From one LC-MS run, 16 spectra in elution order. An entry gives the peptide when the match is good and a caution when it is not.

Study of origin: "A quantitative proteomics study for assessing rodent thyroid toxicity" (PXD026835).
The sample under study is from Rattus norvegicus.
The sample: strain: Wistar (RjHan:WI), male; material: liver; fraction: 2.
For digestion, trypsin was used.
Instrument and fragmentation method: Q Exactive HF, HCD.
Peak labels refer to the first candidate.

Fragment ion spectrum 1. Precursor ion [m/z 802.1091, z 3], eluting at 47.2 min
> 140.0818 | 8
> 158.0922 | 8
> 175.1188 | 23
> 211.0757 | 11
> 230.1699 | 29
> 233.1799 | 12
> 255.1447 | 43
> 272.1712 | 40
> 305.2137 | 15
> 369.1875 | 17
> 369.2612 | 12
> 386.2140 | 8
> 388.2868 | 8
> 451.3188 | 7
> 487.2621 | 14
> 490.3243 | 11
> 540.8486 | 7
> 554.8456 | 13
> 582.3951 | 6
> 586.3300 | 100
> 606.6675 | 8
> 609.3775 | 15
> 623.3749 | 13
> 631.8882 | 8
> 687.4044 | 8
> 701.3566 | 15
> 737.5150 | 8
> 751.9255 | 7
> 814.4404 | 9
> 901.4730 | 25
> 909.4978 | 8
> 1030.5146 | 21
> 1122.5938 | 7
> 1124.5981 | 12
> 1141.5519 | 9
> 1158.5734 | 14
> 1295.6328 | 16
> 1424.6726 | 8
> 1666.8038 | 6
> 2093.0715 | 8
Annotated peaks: 158.09 (y1-NH3) | 175.12 (y1) | 255.14 (y2-NH3) | 272.17 (y2) | 305.21 (cleaved tag) | 369.19 (y3-NH3) | 369.26 (b1++) | 386.21 (y3) | 487.26 (y4) | 490.32 (b3++) | 554.85 (b4++) | 586.33 (y5) | 623.37 (b5++) | 687.40 (b6++) | 701.36 (y6) | 737.52 (b1) | 751.93 (b7++) | 814.44 (y7) | 901.47 (y8) | 909.50 (b10++) | 1030.51 (y9) | 1141.55 (y10-NH3) | 1158.57 (y10) | 1295.63 (y11) | 1424.67 (y12) | 1666.80 (y14)
What it could be: {"(+304.21)-K(+304.21)IEEHQESLDVTNPR with an M+1 precursor": "near certain, 99%"}
Formula: C91[13C]14H173N25[15N]4O34

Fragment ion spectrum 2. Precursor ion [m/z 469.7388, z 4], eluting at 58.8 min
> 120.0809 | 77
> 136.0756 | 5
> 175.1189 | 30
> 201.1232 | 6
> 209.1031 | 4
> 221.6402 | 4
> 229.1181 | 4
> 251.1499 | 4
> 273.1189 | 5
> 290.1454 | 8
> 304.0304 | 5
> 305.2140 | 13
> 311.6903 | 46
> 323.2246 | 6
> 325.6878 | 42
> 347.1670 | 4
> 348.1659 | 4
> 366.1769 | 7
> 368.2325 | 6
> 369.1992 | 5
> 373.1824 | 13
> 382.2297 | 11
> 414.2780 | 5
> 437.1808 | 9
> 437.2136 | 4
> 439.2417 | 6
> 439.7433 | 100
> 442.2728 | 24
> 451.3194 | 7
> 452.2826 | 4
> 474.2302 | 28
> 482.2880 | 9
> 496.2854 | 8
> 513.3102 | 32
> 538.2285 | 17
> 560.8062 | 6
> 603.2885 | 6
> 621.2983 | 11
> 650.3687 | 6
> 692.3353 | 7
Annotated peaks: 120.08 (imm F) | 175.12 (y1) | 201.12 (internal-LD-CO) | 209.10 (internal-AH) | 221.64 (b1++) | 229.12 (internal-LD) | 251.15 (internal-HL) | 273.12 (y2-NH3) | 290.15 (y2) | 305.21 (cleaved tag) | 325.69 (b3++) | 366.18 (internal-HLD) | 373.18 (y3-CH4SO) | 382.23 (b4++) | 414.28 (a1) | 437.18 (y3) | 437.21 (internal-AHLD) | 439.74 (b5++) | 442.27 (b1) | 474.23 (y4-CH4SO) | 496.29 (b6++) | 513.31 (b2) | 538.23 (y4) | 560.81 (b7++) | 621.30 (y5-CH4SO) | 650.37 (b3) | 692.34 (y6-CH4SO)
What it could be: {"(+304.21)-HAHLDIEAFTM(+15.99)DR": "near certain, 99%"}
Formula: C75[13C]7H127N21[15N]2O25S | Taxon: Rattus norvegicus

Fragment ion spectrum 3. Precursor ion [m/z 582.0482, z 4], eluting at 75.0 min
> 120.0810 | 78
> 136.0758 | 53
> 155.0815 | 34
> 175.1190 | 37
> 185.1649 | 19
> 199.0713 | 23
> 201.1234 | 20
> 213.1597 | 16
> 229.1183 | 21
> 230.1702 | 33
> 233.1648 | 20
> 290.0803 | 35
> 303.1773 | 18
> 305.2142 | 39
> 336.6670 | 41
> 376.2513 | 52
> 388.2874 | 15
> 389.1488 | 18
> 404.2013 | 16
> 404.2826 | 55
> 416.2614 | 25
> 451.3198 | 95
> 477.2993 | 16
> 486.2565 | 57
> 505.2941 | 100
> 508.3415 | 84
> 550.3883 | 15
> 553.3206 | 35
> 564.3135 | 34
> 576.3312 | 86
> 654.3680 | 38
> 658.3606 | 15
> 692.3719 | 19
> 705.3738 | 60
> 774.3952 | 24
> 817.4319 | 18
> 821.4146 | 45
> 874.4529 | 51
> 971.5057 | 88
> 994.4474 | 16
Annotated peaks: 120.08 (imm F) | 136.08 (imm Y) | 155.08 (internal-PG) | 175.12 (y1) | 185.16 (internal-VL-CO) | 201.12 (internal-EV-CO) | 213.16 (internal-VL) | 229.12 (internal-EV) | 290.08 (internal-EC(+57.02)) | 303.18 (y2) | 305.21 (cleaved tag) | 376.25 (b1) | 389.15 (internal-C(+57.02)EV) | 416.26 (y3) | 477.30 (a2) | 486.26 (y8++) | 505.29 (b2) | 553.32 (y4) | 576.33 (b3) | 654.37 (y5) | 705.37 (b4) | 817.43 (y6) | 874.45 (y7) | 971.51 (y8) | 994.45 (b6)
What it could be: {"(+304.21)-AEAEC(+57.02)EVLFPGYTHLQR with an M+1 precursor": "near certain, 99%"}
Formula: C97[13C]7H159N25[15N]2O31S | Taxon: Rattus norvegicus

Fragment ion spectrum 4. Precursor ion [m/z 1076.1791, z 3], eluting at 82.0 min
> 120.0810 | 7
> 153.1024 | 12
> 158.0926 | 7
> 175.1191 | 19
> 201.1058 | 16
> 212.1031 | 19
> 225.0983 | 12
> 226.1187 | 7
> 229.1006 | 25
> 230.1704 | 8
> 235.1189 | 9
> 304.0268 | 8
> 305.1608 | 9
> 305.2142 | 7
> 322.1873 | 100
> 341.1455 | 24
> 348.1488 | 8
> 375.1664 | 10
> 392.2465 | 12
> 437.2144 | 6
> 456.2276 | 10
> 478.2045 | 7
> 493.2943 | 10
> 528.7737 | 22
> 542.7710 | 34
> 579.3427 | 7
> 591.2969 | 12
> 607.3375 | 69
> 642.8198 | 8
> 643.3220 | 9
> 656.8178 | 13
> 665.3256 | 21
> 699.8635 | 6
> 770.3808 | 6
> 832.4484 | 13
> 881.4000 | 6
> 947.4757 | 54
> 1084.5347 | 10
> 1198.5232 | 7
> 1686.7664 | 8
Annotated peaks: 120.08 (imm F) | 158.09 (y1-NH3) | 175.12 (y1) | 201.11 (internal-PM-CO) | 212.10 (internal-NP) | 226.12 (internal-PQ) | 229.10 (internal-PM) | 235.12 (internal-HP) | 305.16 (y2-NH3) | 305.21 (cleaved tag) | 322.19 (y2) | 341.15 (internal-PQD) | 375.17 (internal-PNY) | 392.25 (b1) | 437.21 (y3) | 456.23 (internal-PMIN) | 478.20 (internal-PQDH) | 493.29 (b2) | 542.77 (b7++) | 579.34 (a3) | 591.30 (b8++) | 607.34 (b3) | 656.82 (b9++) | 665.33 (y5) | 770.38 (b11++) | 832.45 (b5) | 881.40 (y7) | 947.48 (b6) | 1084.53 (b7) | 1198.52 (y10)
What it could be: {"(+304.21)-STNPQDHPMINPNYLSTETDVEDFR with an M+2 precursor": "near certain, 98%"}
Formula: C132[13C]7H211N35[15N]2O49S

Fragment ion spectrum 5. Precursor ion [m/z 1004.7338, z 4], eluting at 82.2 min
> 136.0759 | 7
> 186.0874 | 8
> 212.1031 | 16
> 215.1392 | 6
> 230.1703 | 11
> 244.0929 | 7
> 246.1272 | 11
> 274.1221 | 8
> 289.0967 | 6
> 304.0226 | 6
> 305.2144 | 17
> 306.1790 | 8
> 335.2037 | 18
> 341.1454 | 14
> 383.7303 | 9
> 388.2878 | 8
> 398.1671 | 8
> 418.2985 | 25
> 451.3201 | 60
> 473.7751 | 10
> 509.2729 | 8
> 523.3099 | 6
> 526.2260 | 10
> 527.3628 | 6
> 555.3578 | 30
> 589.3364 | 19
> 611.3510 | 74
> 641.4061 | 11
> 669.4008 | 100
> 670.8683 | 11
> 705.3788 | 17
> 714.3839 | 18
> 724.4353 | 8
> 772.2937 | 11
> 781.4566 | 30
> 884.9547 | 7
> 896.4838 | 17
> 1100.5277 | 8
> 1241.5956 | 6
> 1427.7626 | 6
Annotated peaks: 136.08 (imm Y) | 186.09 (internal-GQ) | 212.10 (internal-NP) | 215.14 (internal-IT) | 244.09 (internal-NE) | 246.13 (internal-LC(+57.02)-CO) | 274.12 (internal-LC(+57.02)) | 289.10 (internal-C(+57.02)Q) | 305.21 (cleaved tag) | 306.18 (y2++) | 335.20 (b3++) | 341.15 (internal-PNE) | 383.73 (b4++) | 398.17 (internal-PNEG) | 418.30 (b1) | 451.32 (y1) | 473.78 (b6-H2O++) | 509.27 (internal-PPTVN) | 523.31 (b7-H2O++) | 526.23 (internal-PNEGQ) | 527.36 (a2) | 555.36 (b2) | 589.34 (b8++) | 611.35 (y2) | 641.41 (a3) | 669.40 (b3) | 670.87 (b9++) | 705.38 (b10-H2O++) | 714.38 (b10++) | 724.44 (y3) | 781.46 (y4) | 896.48 (y5) | 1241.60 (y8) | 1427.76 (b10)
What it could be: {"(+304.21)-LHNPPTVNYSPNEGQMDLC(+57.02)ITSGC(+57.02)QDGLC(+57.02)K(+304.21) with an M+2 precursor": "toss-up, 55%", "(+304.21)-LHNPPTVNYSPN(+0.98)EGQMDLC(+57.02)ITSGC(+57.02)QDGLC(+57.02)K(+304.21) with an M+1 precursor": "long shot, 30%"}
Taxon: Rattus norvegicus

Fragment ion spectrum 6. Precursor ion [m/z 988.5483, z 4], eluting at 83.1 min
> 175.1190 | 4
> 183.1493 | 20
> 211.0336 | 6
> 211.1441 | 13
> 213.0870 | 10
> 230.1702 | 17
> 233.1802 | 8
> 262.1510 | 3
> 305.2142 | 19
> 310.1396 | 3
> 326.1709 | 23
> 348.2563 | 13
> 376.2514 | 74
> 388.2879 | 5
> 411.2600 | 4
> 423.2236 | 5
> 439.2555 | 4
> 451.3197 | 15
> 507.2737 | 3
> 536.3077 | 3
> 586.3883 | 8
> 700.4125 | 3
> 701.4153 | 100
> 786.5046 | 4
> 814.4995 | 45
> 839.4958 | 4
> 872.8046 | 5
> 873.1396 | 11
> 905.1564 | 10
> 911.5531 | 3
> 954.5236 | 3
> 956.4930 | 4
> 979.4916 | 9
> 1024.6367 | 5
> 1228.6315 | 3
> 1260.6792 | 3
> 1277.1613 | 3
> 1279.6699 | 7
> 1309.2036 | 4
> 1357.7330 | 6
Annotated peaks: 183.15 (internal-PL-CO) | 211.14 (internal-PL) | 213.09 (internal-PD) | 305.21 (cleaved tag) | 310.14 (internal-PDP) | 326.17 (internal-PLD) | 348.26 (a1) | 376.25 (b1) | 423.22 (internal-PIPD) | 439.26 (internal-PLDI) | 451.32 (y1) | 536.31 (internal-PLDIP) | 586.39 (b3) | 701.42 (b4) | 786.50 (a5) | 814.50 (b5) | 839.50 (internal-PPPK(+304.21)D) | 872.80 (y14+++) | 873.14 (y14+++ iso1) | 905.16 (y15+++) | 911.55 (b6) | 954.52 (internal-PPPK(+304.21)DD) | 1024.64 (b7)
What it could be: {"(+304.21)-APLDIPIPDPPPK(+304.21)DDEMETEQEK(+304.21)K(+304.21) with an M+2 precursor": "very likely, 85%", "(+304.21)-APLDIPIPDPPPK(+304.21)DDEMETEQ(+0.98)EK(+304.21)K(+304.21) with an M+1 precursor": "long shot, 5%"}
Formula: C151[13C]28H290N32[15N]8O55S

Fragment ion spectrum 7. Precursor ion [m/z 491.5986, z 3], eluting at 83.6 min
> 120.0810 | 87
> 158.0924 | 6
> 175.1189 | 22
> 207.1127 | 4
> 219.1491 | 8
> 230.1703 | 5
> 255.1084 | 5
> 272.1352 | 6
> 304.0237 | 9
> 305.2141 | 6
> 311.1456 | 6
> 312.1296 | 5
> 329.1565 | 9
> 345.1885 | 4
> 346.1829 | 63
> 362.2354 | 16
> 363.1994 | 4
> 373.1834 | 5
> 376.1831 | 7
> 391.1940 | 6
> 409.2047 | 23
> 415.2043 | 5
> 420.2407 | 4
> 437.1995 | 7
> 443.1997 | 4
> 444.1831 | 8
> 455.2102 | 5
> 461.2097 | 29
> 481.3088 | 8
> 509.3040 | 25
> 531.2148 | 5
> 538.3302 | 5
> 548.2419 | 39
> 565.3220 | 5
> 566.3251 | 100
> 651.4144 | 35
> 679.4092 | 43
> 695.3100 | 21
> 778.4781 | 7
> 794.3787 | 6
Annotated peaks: 120.08 (imm F) | 158.09 (y1-NH3) | 175.12 (y1) | 272.14 (y2-NH3) | 305.21 (cleaved tag) | 329.16 (y3-NH3) | 346.18 (y3) | 362.24 (b1) | 443.20 (y4-H2O) | 444.18 (y4-NH3) | 461.21 (y4) | 481.31 (a2) | 509.30 (b2) | 531.21 (y5-NH3) | 538.33 (a3) | 548.24 (y5) | 566.33 (b3) | 651.41 (a4) | 679.41 (b4) | 695.31 (y6) | 778.48 (b5) | 794.38 (y7)
What it could be: {"(+304.21)-GFGIVFSN(+0.98)GNR": "near certain, 99%"}
Formula: C60[13C]7H102N16[15N]2O19

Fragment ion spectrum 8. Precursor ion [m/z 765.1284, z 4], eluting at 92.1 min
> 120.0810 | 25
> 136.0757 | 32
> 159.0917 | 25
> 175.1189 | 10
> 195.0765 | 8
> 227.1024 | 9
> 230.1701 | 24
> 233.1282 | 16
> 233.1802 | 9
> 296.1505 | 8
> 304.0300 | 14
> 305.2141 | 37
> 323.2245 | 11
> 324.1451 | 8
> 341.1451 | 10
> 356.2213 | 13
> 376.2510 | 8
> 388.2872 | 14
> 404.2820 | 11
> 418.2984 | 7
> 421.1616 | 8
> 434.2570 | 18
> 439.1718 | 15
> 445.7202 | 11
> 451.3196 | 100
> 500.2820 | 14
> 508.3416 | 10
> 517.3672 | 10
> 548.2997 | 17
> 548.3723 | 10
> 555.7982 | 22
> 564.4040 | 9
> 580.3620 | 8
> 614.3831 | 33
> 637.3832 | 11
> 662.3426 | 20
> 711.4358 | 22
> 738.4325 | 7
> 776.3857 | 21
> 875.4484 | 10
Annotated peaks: 136.08 (imm Y) | 159.09 (imm W) | 227.10 (internal-PE) | 296.15 (internal-HW-CO) | 305.21 (cleaved tag) | 324.15 (internal-HW) | 341.15 (internal-PEN) | 356.22 (y3++) | 434.26 (b1) | 439.17 (internal-HWD) | 451.32 (y1) | 548.30 (b2) | 614.38 (y2) | 662.34 (b3) | 711.44 (y3) | 776.39 (b4) | 875.45 (b5)
What it could be: {"(+304.21)-ENNNVNYDWIHWDPENPYK(+304.21) with an M+2 precursor": "very likely, 90%"}
Formula: C127[13C]14H197N31[15N]4O41 | Taxon: Rattus norvegicus

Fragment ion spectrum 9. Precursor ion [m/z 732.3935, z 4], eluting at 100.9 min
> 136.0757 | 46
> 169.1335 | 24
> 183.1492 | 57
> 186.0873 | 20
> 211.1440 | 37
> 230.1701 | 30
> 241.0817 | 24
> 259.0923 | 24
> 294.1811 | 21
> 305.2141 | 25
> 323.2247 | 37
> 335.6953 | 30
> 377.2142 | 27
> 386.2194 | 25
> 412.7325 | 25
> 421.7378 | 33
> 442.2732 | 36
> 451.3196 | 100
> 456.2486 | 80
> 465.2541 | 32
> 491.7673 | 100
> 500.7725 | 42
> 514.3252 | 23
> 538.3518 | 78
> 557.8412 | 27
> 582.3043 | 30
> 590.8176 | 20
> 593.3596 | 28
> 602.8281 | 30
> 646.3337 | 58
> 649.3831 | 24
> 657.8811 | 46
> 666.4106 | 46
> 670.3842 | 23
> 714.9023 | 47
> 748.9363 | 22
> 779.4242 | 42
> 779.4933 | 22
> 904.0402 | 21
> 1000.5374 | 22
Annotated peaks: 136.08 (imm Y) | 186.09 (internal-GQ) | 241.08 (internal-EE-H2O) | 259.09 (internal-EE) | 305.21 (cleaved tag) | 335.70 (b3++) | 377.21 (b4-H2O++) | 386.22 (b4++) | 412.73 (b5-H2O++) | 421.74 (b5++) | 442.27 (b1) | 451.32 (y1) | 456.25 (b6-H2O++) | 465.25 (b6++) | 491.77 (b7-H2O++) | 500.77 (b7++) | 538.35 (y2) | 582.30 (b8++) | 646.33 (b9++) | 649.38 (y3-NH3) | 666.41 (y3) | 670.38 (b3) | 779.49 (y4) | 1000.54 (b7)
What it could be: {"(+304.21)-HIDTASAYQVEEEIGQAIQSK(+304.21) with an M+1 precursor": "near certain, 99%"}
Formula: C115[13C]14H207N29[15N]4O43

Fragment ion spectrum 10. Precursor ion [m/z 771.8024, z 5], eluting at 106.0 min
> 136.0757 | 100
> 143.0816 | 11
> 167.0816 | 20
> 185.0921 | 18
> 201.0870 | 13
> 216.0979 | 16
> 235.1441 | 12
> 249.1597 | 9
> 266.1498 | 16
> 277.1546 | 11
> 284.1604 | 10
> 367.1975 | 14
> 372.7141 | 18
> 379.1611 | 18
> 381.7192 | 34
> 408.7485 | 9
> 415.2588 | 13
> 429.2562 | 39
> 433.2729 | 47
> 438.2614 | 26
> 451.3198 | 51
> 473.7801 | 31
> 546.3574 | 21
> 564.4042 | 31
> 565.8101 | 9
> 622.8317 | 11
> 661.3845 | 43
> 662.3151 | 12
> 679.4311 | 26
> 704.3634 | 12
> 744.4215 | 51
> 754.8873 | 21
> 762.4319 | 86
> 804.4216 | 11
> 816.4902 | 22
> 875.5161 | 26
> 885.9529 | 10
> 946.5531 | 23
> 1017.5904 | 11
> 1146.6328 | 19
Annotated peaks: 136.08 (imm Y) | 143.08 (internal-AA) | 167.08 (internal-PS-H2O) | 185.09 (internal-PS) | 201.09 (internal-AE) | 216.10 (internal-TN) | 249.16 (internal-YL-CO) | 266.15 (internal-PSV-H2O) | 277.15 (internal-YL) | 284.16 (internal-PSV) | 379.16 (internal-TNY) | 408.75 (y4++) | 433.27 (b1) | 451.32 (y1) | 546.36 (b2) | 564.40 (y2) | 565.81 (y7++) | 622.83 (y8++) | 661.38 (b3) | 662.32 (internal-PSVTNY) | 679.43 (y3) | 704.36 (y9++) | 744.42 (b4-H2O) | 754.89 (y10++) | 762.43 (b4) | 804.42 (y11++) | 816.49 (y4) | 875.52 (b5) | 885.95 (y12++) | 946.55 (b6) | 1017.59 (b7) | 1146.63 (b8)
What it could be: {"(+304.21)-QIDTLAAEYPSVTNYLYVTYNGQEHDIK(+304.21) with an M+1 precursor": "near certain, 98%"}
Formula: C162[13C]14H267N37[15N]4O55 | Taxon: Rattus norvegicus

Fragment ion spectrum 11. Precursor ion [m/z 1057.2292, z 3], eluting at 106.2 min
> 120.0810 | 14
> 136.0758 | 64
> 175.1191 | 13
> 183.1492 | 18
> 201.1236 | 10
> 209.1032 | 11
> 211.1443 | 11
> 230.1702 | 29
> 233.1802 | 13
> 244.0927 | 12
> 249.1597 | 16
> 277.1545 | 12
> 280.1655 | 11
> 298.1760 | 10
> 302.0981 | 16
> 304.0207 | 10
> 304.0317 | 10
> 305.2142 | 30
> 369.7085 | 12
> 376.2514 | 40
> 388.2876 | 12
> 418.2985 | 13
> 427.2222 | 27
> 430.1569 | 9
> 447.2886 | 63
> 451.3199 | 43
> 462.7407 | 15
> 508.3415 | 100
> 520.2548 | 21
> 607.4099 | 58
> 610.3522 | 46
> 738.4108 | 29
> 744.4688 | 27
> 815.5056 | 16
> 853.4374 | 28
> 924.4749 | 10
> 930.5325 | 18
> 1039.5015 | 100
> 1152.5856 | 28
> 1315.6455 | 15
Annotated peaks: 136.08 (imm Y) | 183.15 (internal-PL-CO) | 201.12 (internal-LS) | 209.10 (internal-AH) | 211.14 (internal-PL) | 244.09 (internal-QD) | 249.16 (internal-IY-CO) | 277.15 (internal-IY) | 280.17 (internal-PLS-H2O) | 298.18 (internal-PLS) | 302.10 (internal-DAD) | 305.21 (cleaved tag) | 376.25 (b1) | 430.16 (internal-QDAD) | 447.29 (b2) | 451.32 (y1) | 508.34 (y2) | 607.41 (y3) | 610.35 (b3) | 738.41 (b4) | 744.47 (y4) | 815.51 (y5) | 853.44 (b5) | 924.47 (b6) | 930.53 (y6) | 1039.50 (b7) | 1152.59 (b8) | 1315.65 (b9)
What it could be: {"(+304.21)-AAYQDADIYILDDPLSAVDAHVGK(+304.21) with an M+1 precursor": "near certain, 99%"}
Formula: C130[13C]14H224N30[15N]4O45

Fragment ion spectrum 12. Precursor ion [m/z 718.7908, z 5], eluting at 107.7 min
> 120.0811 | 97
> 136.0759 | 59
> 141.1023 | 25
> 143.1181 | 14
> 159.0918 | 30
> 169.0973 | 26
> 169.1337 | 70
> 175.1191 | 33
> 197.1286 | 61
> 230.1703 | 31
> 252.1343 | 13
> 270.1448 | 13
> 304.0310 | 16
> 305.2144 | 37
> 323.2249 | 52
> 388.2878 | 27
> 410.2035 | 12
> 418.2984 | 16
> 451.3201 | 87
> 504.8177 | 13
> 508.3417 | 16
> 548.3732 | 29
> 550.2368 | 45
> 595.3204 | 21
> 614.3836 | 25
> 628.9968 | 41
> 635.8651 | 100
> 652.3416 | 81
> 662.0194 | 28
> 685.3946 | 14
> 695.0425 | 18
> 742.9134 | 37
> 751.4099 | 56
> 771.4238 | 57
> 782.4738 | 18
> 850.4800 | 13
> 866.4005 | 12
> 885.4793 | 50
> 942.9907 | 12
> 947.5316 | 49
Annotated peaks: 120.08 (imm F) | 136.08 (imm Y) | 141.10 (internal-PA-CO) | 169.10 (internal-PA) | 169.13 (internal-PV-CO) | 175.12 (y1) | 197.13 (internal-PV) | 252.13 (internal-TPA-H2O) | 270.14 (internal-TPA) | 305.21 (cleaved tag) | 504.82 (b6++) | 595.32 (y5) | 635.87 (b8++) | 652.34 (y6) | 685.39 (b9++) | 742.91 (b10++) | 751.41 (y7) | 771.42 (b11++) | 850.48 (y8) | 885.48 (b13++) | 947.53 (y9)
What it could be: {"(+304.21)-RPIHLSFDVDGLDPVFTPATGTPVVGGLSYR with an M+2 precursor": "very likely, 90%"}
Formula: C158[13C]7H256N40[15N]2O47 | Taxon: Rattus norvegicus

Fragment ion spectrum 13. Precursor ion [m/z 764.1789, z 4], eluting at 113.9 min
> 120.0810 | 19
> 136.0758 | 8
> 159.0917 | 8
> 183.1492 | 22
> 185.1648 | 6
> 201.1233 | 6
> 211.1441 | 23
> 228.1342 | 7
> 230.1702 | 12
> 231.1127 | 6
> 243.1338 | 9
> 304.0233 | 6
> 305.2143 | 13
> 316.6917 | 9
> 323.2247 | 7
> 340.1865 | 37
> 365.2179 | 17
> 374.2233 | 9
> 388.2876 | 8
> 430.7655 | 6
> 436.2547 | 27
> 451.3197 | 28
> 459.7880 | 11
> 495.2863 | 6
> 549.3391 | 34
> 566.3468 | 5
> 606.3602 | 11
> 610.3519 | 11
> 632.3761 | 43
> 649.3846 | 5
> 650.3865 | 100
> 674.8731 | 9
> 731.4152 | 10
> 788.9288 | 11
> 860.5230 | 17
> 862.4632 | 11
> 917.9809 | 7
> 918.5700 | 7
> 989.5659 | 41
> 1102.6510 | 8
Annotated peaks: 120.08 (imm F) | 183.15 (internal-PL-CO) | 211.14 (internal-PL) | 228.13 (internal-VQ) | 243.13 (internal-LE) | 305.21 (cleaved tag) | 340.19 (internal-PLE) | 436.25 (b1) | 451.32 (y1) | 459.79 (y5++) | 549.34 (b2) | 566.35 (y2) | 610.35 (y8++) | 632.38 (b3-H2O) | 650.39 (b3) | 674.87 (y9++) | 731.42 (y10++) | 788.93 (y11++) | 860.52 (b5) | 862.46 (y12++) | 917.98 (y13-NH3++) | 918.57 (y5) | 989.57 (b6) | 1102.65 (b7)
What it could be: {"(+304.21)-MLTPLELVQFDIETAEPVRDK(+304.21) with an M+1 precursor": "near certain, 99%"}
Formula: C125[13C]14H228N28[15N]4O41S | Taxon: Rattus norvegicus

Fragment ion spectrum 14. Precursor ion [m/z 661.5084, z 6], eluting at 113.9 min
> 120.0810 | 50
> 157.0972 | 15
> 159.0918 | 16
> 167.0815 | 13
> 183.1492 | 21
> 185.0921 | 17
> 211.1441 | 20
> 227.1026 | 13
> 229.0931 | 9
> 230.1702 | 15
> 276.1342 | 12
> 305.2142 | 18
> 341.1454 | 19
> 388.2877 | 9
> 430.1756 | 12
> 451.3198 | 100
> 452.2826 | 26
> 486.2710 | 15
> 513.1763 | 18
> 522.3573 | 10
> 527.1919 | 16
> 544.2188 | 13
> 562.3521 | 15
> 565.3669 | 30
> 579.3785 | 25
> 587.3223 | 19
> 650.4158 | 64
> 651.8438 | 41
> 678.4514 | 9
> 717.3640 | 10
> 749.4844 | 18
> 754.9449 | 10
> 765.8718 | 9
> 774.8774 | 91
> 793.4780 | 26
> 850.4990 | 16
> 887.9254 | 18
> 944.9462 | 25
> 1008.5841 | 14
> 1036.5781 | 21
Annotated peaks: 120.08 (imm F) | 157.10 (internal-PS-CO) | 159.09 (imm W) | 167.08 (internal-PS-H2O) | 183.15 (internal-PL-CO) | 185.09 (internal-PS) | 211.14 (internal-PL) | 227.10 (internal-PE) | 229.09 (internal-NN) | 276.13 (internal-FQ) | 305.21 (cleaved tag) | 341.15 (internal-PEN) | 430.18 (internal-PSMN) | 451.32 (y1) | 452.28 (b1) | 486.27 (internal-PLFQ) | 513.18 (internal-HEMD) | 544.22 (internal-PSMNN) | 562.35 (y2-NH3) | 565.37 (b2) | 579.38 (y2) | 587.32 (b7++) | 650.42 (y3) | 651.84 (b8++) | 678.45 (b3) | 717.36 (b9++) | 749.48 (y4) | 765.87 (b10-H2O++) | 774.88 (b10++) | 793.48 (b4) | 850.50 (b5) | 887.93 (b12++) | 944.95 (b13++) | 1008.58 (a6) | 1036.58 (b6)
What it could be: {"(+304.21)-FILDGWHEMDPENPLFQPSPSMNNLVAQK(+304.21) with an M+1 precursor": "near certain, 98%"}
Formula: C167[13C]14H274N40[15N]4O51S2

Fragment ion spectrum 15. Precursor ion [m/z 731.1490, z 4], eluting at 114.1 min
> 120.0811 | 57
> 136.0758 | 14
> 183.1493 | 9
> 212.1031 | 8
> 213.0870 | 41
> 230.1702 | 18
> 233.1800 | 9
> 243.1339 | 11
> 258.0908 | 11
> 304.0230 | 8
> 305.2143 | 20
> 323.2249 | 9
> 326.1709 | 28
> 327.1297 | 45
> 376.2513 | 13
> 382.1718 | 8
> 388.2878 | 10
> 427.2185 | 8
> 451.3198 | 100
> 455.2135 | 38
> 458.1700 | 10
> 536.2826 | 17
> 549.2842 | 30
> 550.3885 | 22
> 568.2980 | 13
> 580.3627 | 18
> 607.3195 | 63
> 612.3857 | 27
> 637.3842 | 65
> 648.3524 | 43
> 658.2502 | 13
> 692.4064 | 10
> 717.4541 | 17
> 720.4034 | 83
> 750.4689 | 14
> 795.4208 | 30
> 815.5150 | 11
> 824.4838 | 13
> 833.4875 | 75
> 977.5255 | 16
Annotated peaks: 212.10 (internal-PGG) | 213.09 (internal-PD) | 243.13 (internal-LE) | 305.21 (cleaved tag) | 326.17 (internal-LPD) | 327.13 (internal-PGGD) | 376.25 (b1) | 451.32 (y1) | 455.21 (internal-PDLE) | 458.17 (internal-PGGDM) | 536.28 (b2) | 568.30 (internal-PDLEI) | 580.36 (y2) | 607.32 (b3) | 637.38 (y3) | 692.41 (a4) | 720.40 (b4) | 750.47 (y4) | 833.49 (b5)
What it could be: {"(+304.21)-AC(+57.02)ALLPDLEILPGGDMAEIGEK(+304.21) with an M+1 precursor": "very likely, 90%"}
Formula: C116[13C]14H216N26[15N]4O40S2

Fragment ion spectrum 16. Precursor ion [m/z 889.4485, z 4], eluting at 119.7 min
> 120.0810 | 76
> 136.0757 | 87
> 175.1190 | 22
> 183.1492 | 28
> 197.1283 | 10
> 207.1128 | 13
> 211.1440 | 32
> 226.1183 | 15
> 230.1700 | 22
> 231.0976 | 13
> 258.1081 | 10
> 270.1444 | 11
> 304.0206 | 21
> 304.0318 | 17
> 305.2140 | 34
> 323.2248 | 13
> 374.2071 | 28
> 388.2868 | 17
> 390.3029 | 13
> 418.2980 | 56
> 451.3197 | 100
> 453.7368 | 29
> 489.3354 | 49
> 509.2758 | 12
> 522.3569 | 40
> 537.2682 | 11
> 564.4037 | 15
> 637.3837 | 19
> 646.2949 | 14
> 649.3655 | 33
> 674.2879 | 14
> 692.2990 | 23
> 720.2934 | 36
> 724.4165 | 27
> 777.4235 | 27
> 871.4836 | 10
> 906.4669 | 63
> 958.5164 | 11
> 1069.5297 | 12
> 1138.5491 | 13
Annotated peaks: 120.08 (imm F) | 136.08 (imm Y) | 183.15 (internal-PL-CO) | 211.14 (internal-PL) | 226.12 (internal-QP) | 231.10 (internal-TE) | 258.11 (internal-QE) | 305.21 (cleaved tag) | 374.21 (internal-PLY) | 390.30 (a1) | 418.30 (b1) | 451.32 (y1) | 489.34 (b2) | 522.36 (y2) | 537.27 (internal-PLYY) | 637.38 (y3) | 649.37 (b3) | 724.42 (y4) | 777.42 (b4) | 871.48 (y5) | 906.47 (b5) | 958.52 (y6) | 1069.53 (b6) | 1138.55 (b7-H2O)
What it could be: {"(+304.21)-IAC(+57.02)QEYSVTEFQPLYYVAESFSDAK(+304.21) with an M+1 precursor": "near certain, 99%"}
Formula: C150[13C]14H243N31[15N]4O50S | Taxon: Rattus norvegicus